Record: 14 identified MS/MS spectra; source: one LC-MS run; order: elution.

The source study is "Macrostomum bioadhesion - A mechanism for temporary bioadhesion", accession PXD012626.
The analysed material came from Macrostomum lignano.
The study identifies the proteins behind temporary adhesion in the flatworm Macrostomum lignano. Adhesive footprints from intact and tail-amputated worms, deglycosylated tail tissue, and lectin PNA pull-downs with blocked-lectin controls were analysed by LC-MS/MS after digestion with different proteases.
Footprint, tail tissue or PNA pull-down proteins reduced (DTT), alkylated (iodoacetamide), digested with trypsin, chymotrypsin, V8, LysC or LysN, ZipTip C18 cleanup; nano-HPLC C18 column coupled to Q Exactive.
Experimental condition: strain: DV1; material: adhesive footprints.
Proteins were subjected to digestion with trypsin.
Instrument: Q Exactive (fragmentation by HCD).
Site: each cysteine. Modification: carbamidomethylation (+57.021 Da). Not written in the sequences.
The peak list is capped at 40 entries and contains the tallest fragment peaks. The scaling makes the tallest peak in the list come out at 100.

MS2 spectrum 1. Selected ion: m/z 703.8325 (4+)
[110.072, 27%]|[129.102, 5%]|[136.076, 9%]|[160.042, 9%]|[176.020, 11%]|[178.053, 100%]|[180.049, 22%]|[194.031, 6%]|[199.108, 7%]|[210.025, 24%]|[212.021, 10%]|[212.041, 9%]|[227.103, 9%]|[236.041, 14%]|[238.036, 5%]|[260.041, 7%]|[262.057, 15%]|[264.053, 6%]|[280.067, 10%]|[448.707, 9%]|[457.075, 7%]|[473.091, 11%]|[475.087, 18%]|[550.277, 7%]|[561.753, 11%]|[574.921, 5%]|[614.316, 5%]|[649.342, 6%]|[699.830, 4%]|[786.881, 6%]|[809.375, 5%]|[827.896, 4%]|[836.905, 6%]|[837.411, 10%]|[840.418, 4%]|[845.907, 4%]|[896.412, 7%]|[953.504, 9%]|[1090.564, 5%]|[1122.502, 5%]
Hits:
#1 GSDRDLPVLHHSSSTTPESCVSRCK, 90%
Molecular formula: C113H186N38O42S2
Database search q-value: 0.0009
Neutral mass: 2811.301 Da
Identified fragments: 110.072 -> imm. H | 561.753 -> y9²⁺ | 837.411 -> b16-H2O²⁺ isotope | 448.707 -> y7²⁺ | 953.504 -> b9 | 550.277 -> y4 | 896.412 -> y7 | 836.905 -> b16-H2O²⁺ | 649.342 -> y5 | 786.881 -> b15-NH3²⁺ | 614.316 -> b11²⁺ | 1122.502 -> y9 | 574.921 -> y15³⁺ | 1090.564 -> b10 | 129.102 -> y1-H2O | 809.375 -> y6 | 840.418 -> b8 | 845.907 -> b16²⁺

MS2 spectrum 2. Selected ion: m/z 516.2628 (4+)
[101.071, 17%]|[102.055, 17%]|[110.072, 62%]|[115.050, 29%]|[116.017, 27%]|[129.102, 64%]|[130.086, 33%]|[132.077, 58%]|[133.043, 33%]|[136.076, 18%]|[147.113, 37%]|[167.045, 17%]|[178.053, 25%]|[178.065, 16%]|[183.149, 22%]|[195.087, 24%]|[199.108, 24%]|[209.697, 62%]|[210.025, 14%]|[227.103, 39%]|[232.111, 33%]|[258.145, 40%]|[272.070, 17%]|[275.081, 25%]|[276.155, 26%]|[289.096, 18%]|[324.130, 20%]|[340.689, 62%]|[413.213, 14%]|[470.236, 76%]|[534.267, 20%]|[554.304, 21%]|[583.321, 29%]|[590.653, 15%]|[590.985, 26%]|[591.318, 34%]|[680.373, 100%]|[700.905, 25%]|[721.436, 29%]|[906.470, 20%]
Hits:
#1 NCQCVPRKLPEPIGHEK, 99%
Molecular formula: C87H144N28O26S2
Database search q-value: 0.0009
Neutral mass: 2061.022 Da
Identified fragments: 680.373 -> y6 | 470.236 -> y4 | 129.102 -> y1-H2O | 110.072 -> imm. H | 340.689 -> y6²⁺ | 258.145 -> y2-H2O | 227.103 -> internal-PE | 147.113 -> y1 | 130.086 -> y1-NH3 | 133.043 -> imm. C(cam) | 583.321 -> y5 | 721.436 -> internal-PRKLPE | 276.155 -> y2 | 700.905 -> y12²⁺ | 275.081 -> b2 | 195.087 -> internal-GH | 199.108 -> internal-PE-CO | 906.470 -> y8 | 324.130 -> internal-GHE | 534.267 -> internal-PIGHE | 289.096 -> internal-CQ | 101.071 -> imm. Q | 102.055 -> imm. E | 413.213 -> y3

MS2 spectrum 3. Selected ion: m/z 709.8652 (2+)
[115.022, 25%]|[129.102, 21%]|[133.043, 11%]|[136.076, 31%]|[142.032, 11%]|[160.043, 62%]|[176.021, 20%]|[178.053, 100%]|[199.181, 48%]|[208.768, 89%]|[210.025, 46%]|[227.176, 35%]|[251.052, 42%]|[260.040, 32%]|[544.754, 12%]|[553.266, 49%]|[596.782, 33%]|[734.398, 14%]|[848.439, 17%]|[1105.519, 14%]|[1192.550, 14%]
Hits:
#1 LLSPCNASCIRK, 90%
Molecular formula: C58H103N19O18S2
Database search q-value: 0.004
Neutral mass: 1417.716 Da
Identified fragments: 553.266 -> y9²⁺ | 199.181 -> a2 | 227.176 -> b2 | 596.782 -> y10²⁺ | 129.102 -> y1-H2O | 848.439 -> y7 | 1192.550 -> y10 | 1105.519 -> y9 | 734.398 -> y6 | 544.754 -> y9-NH3²⁺ | 133.043 -> imm. C(cam)

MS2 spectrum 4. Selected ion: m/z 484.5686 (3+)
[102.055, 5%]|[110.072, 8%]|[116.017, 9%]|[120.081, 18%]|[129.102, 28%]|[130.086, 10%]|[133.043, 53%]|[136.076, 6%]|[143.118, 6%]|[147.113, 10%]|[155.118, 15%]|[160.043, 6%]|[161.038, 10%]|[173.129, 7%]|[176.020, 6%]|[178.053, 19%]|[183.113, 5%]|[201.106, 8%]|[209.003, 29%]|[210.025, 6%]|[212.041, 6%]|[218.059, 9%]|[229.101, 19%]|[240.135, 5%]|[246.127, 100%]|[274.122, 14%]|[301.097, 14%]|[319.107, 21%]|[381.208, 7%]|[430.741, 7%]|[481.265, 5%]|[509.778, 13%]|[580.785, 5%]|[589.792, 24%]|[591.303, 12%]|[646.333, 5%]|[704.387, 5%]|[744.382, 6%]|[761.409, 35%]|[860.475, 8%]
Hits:
#1 CLCGTVGLCRQK, 99%
Molecular formula: C57H102N20O18S3
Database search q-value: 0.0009
Neutral mass: 1450.684 Da
Identified fragments: 246.127 -> a2 | 133.043 -> a1 | 761.409 -> y6 | 129.102 -> y1-H2O | 589.792 -> y10²⁺ | 319.107 -> internal-CGT | 274.122 -> b2 | 301.097 -> internal-CGT-H2O | 509.778 -> y9²⁺ | 591.303 -> y4 | 130.086 -> y1-NH3 | 147.113 -> y1 | 218.059 -> internal-CG | 860.475 -> y7 | 381.208 -> y6²⁺ | 430.741 -> y7²⁺ | 744.382 -> y6-NH3 | 481.265 -> y8²⁺ | 580.785 -> y10-H2O²⁺ | 646.333 -> y11²⁺ | 704.387 -> y5

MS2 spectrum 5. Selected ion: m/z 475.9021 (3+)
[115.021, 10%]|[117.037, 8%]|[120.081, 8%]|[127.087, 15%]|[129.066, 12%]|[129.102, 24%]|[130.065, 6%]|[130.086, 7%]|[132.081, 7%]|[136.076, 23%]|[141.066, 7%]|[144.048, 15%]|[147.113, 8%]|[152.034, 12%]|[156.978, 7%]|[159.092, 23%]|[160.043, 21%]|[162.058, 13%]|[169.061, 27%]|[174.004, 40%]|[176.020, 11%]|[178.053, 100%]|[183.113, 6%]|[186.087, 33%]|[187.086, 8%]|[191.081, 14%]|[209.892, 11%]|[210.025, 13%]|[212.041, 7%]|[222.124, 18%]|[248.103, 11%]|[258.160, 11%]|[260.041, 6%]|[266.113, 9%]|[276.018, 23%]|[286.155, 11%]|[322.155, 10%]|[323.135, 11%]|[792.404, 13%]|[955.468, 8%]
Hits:
#1 GQVWYSQACAKK, 90%
Molecular formula: C63H96N18O18S
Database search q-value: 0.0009
Neutral mass: 1424.684 Da
Identified fragments: 186.087 -> b2 | 169.061 -> b2-NH3 | 129.102 -> y1-H2O | 136.076 -> imm. Y | 159.092 -> imm. W | 792.404 -> y7 | 147.113 -> y1 | 955.468 -> y8 | 130.086 -> y1-NH3

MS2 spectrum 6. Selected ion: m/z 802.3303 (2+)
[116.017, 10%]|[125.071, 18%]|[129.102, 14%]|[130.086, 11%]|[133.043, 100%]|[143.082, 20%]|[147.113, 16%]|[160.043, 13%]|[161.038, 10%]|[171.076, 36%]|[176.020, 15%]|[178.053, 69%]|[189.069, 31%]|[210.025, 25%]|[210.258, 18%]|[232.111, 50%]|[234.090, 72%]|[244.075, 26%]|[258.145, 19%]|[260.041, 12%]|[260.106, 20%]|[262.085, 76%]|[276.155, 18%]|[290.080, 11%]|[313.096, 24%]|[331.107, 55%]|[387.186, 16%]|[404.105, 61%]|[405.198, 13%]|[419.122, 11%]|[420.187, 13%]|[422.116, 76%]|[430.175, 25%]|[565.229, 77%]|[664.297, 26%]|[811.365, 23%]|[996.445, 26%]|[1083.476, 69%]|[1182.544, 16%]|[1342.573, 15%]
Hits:
#1 CTCVSGQFVCEEK, 99%
Molecular formula: C64H102N18O24S3
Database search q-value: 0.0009
Neutral mass: 1602.646 Da
Identified fragments: 133.043 -> a1 | 565.229 -> y4 | 262.085 -> b2 | 422.116 -> b3 | 234.090 -> a2 | 1083.476 -> y9 | 404.105 -> b3-H2O | 232.111 -> internal-CV-CO | 664.297 -> y5 | 244.075 -> b2-H2O | 996.445 -> y8 | 811.365 -> y6 | 260.106 -> internal-CV | 258.145 -> y2-H2O | 276.155 -> y2 | 147.113 -> y1 | 1182.544 -> y10 | 387.186 -> y3-H2O | 1342.573 -> y11 | 129.102 -> y1-H2O | 420.187 -> internal-SGQF | 405.198 -> y3 | 290.080 -> internal-CE | 130.086 -> y1-NH3 | 419.122 -> internal-CEE

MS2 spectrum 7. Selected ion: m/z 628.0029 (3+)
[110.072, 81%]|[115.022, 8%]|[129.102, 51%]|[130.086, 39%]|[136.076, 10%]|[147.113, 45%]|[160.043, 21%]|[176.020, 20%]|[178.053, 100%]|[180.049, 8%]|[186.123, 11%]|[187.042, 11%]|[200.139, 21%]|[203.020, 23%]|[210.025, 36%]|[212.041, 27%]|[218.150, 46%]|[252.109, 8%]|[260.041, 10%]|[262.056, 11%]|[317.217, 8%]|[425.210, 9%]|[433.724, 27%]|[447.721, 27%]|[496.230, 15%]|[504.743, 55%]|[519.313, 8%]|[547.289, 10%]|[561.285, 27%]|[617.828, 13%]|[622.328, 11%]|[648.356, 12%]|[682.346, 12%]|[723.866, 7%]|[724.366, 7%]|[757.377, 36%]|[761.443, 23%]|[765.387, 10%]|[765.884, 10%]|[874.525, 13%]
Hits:
#1 NVRCINHNIIETTVAK, 99%
Molecular formula: C79H136N26O25S
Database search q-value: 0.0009
Protein's organism: Macrostomum lignano
Neutral mass: 1880.987 Da
Identified fragments: 110.072 -> imm. H | 504.743 -> b8²⁺ | 129.102 -> y1-H2O | 218.150 -> y2 | 147.113 -> y1 | 130.086 -> y1-NH3 | 757.377 -> b6 | 447.721 -> b7²⁺ | 561.285 -> b9²⁺ | 761.443 -> y7 | 200.139 -> y2-H2O | 496.230 -> b8-NH3²⁺ | 617.828 -> b10²⁺ | 874.525 -> y8 | 648.356 -> y6 | 682.346 -> b11²⁺ | 622.328 -> precursor-NH3³⁺ | 186.123 -> a2 | 519.313 -> y5 | 317.217 -> y3 | 252.109 -> internal-NH | 724.366 -> b12-H2O²⁺ isotope | 723.866 -> b12-H2O²⁺

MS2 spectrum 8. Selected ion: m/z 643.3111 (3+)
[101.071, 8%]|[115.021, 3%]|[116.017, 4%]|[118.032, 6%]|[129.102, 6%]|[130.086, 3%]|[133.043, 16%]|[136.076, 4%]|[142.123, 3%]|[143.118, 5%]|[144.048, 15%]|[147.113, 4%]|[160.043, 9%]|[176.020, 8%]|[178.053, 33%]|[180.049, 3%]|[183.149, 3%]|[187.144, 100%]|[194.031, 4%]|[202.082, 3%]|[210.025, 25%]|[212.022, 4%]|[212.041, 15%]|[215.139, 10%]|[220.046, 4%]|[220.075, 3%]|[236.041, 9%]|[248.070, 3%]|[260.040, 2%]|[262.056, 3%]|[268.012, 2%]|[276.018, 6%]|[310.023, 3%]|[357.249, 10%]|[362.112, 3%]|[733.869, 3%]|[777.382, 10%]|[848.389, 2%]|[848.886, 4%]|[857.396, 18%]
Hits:
#1 TLCSNYCDLCRKPLK, 90%
Molecular formula: C80H134N24O25S3
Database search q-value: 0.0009
Neutral mass: 1926.911 Da
Identified fragments: 187.144 -> a2 | 857.396 -> y13²⁺ | 133.043 -> imm. C(cam) | 777.382 -> y12²⁺ | 215.139 -> b2 | 357.249 -> y3 | 129.102 -> y1-H2O | 147.113 -> y1 | 136.076 -> imm. Y | 848.886 -> y13-NH3²⁺ | 248.070 -> internal-CS | 733.869 -> y11²⁺ | 362.112 -> internal-CSN | 202.082 -> internal-SN | 130.086 -> y1-NH3 | 220.075 -> internal-CS-CO | 848.389 -> y13-H2O²⁺

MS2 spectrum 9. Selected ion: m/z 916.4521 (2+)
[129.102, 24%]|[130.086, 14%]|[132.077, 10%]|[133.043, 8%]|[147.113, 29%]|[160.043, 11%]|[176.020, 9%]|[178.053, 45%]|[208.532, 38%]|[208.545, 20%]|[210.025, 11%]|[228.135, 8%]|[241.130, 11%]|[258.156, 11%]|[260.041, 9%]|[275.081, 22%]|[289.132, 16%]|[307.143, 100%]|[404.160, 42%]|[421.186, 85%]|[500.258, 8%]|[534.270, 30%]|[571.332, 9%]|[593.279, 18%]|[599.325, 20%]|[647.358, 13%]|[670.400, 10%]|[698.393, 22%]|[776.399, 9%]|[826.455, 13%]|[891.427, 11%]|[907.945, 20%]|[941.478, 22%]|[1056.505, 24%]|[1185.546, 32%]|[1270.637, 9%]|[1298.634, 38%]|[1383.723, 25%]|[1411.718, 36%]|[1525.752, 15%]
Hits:
#1 TRQNVVQDDELINCK, 99%
Molecular formula: C74H126N24O28S
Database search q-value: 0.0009
Neutral mass: 1830.890 Da
Identified fragments: 307.143 -> y2 | 421.186 -> y3 | 404.160 -> y3-NH3 | 1298.634 -> b11 | 1411.718 -> b12 | 1185.546 -> b10 | 534.270 -> y4 | 147.113 -> y1 | 1383.723 -> a12 | 129.102 -> y1-H2O | 1056.505 -> b9 | 698.393 -> b6 | 941.478 -> b8 | 275.081 -> internal-NC | 599.325 -> b5 | 907.945 -> precursor-NH3²⁺ | 593.279 -> b10²⁺ | 289.132 -> y2-H2O | 1525.752 -> b13 | 130.086 -> y1-NH3 | 826.455 -> b7 | 647.358 -> y5 | 241.130 -> b2-NH3 | 258.156 -> b2 | 891.427 -> y7 | 670.400 -> a6 | 776.399 -> y6 | 1270.637 -> a11 | 571.332 -> a5 | 500.258 -> b4 | 133.043 -> imm. C(cam) | 228.135 -> internal-VQ

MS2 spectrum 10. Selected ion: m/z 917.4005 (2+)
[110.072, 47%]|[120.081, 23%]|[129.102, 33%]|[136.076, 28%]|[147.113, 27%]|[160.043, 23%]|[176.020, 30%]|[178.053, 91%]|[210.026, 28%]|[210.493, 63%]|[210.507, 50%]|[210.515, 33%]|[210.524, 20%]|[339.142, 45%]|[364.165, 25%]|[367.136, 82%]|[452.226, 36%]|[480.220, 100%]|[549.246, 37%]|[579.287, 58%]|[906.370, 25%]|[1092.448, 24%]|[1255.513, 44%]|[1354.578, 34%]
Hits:
#1 DGGHLVYWGDNAGGAGCK, 90%
Molecular formula: C78H112N24O26S
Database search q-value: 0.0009
Neutral mass: 1832.786 Da
Identified fragments: 480.220 -> b5 | 367.136 -> b4 | 579.287 -> b6 | 110.072 -> imm. H | 339.142 -> a4 | 1255.513 -> y12 | 549.246 -> y6 | 452.226 -> a5 | 1354.578 -> y13 | 129.102 -> y1-H2O | 136.076 -> imm. Y | 147.113 -> y1 | 906.370 -> y10 | 364.165 -> y3 | 1092.448 -> y11

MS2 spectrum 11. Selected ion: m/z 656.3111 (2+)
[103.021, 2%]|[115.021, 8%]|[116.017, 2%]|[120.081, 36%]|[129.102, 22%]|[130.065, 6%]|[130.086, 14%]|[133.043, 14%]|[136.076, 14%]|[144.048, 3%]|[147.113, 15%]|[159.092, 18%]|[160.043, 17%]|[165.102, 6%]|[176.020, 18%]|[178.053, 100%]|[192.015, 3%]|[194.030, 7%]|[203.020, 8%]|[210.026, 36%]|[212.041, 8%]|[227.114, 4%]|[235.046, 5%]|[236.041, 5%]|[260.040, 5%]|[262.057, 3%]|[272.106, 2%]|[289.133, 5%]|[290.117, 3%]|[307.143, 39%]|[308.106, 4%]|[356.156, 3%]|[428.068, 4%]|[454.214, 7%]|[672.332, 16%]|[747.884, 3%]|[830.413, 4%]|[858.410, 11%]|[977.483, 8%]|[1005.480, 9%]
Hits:
#1 SREIGEWFCK, 90%
Molecular formula: C58H86N16O17S
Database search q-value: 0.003
Neutral mass: 1310.608 Da
Identified fragments: 307.143 -> y2 | 120.081 -> imm. F | 129.102 -> y1-H2O | 159.092 -> imm. W | 672.332 -> b6 | 147.113 -> y1 | 130.086 -> y1-NH3 | 133.043 -> imm. C(cam) | 858.410 -> b7 | 1005.480 -> b8 | 977.483 -> a8 | 454.214 -> y3 | 289.133 -> y2-H2O | 830.413 -> a7 | 227.114 -> b2-NH3 | 290.117 -> y2-NH3 | 356.156 -> b3-NH3

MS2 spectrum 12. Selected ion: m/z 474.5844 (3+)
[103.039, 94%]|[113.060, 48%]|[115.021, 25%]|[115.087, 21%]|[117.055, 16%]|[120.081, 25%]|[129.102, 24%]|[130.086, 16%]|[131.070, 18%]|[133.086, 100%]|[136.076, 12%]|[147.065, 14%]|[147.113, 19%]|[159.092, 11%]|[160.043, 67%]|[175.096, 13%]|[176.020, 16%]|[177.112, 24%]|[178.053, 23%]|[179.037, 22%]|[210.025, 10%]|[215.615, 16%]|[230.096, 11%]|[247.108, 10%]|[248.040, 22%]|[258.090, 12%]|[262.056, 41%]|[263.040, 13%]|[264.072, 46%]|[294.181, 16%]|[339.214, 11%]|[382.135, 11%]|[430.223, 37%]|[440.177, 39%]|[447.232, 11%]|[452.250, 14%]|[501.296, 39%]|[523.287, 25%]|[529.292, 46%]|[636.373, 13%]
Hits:
#1 RLCVPCLAGTFK, 99%
Molecular formula: C62H104N18O16S2
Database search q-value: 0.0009
Neutral mass: 1420.731 Da
Identified fragments: 529.292 -> b4 | 501.296 -> a4 | 430.223 -> b3 | 523.287 -> y5 | 120.081 -> imm. F | 129.102 -> y1-H2O | 147.113 -> y1 | 215.615 -> b3²⁺ | 130.086 -> y1-NH3 | 294.181 -> y2 | 452.250 -> y4 | 636.373 -> y6 | 447.232 -> y8²⁺

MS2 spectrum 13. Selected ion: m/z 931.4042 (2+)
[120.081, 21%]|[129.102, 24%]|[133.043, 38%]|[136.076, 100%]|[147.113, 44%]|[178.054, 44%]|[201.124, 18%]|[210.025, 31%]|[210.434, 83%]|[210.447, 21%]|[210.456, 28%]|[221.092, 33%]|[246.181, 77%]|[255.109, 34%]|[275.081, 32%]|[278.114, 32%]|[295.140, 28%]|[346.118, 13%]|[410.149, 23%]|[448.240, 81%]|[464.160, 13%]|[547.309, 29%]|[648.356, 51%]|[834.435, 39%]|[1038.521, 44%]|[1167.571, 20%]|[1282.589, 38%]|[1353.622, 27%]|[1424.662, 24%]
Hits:
#1 YGGCAADEGFWTVSDVK, 99%
Molecular formula: C82H116N20O28S
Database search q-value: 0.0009
Neutral mass: 1860.794 Da
Identified fragments: 136.076 -> imm. Y | 448.240 -> y4 | 246.181 -> y2 | 648.356 -> y6 | 1038.521 -> y9 | 147.113 -> y1 | 834.435 -> y7 | 133.043 -> imm. C(cam) | 1282.589 -> y11 | 221.092 -> b2 | 275.081 -> internal-GGC | 278.114 -> b3 | 547.309 -> y5 | 1353.622 -> y12 | 129.102 -> y1-H2O | 1424.662 -> y13 | 120.081 -> imm. F | 1167.571 -> y10 | 201.124 -> internal-TV | 346.118 -> internal-GGCA

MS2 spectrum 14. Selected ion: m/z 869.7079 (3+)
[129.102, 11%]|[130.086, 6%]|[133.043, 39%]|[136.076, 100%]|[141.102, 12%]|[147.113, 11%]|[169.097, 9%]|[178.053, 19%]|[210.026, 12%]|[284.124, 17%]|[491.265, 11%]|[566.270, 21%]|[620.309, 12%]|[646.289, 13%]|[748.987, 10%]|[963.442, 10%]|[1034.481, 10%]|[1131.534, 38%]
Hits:
#1 AAGCSDYEVSYLCPADIDECALK, 90%
Molecular formula: C109H167N27O41S3
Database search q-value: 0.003
Neutral mass: 2606.102 Da
Identified fragments: 136.076 -> imm. Y | 133.043 -> imm. C(cam) | 1131.534 -> y10 | 566.270 -> y10²⁺ | 284.124 -> internal-PAD | 646.289 -> y11²⁺ | 141.102 -> internal-PA-CO | 620.309 -> y5 | 129.102 -> y1-H2O | 491.265 -> y4 | 147.113 -> y1 | 963.442 -> y8 | 1034.481 -> y9 | 169.097 -> internal-PA | 130.086 -> y1-NH3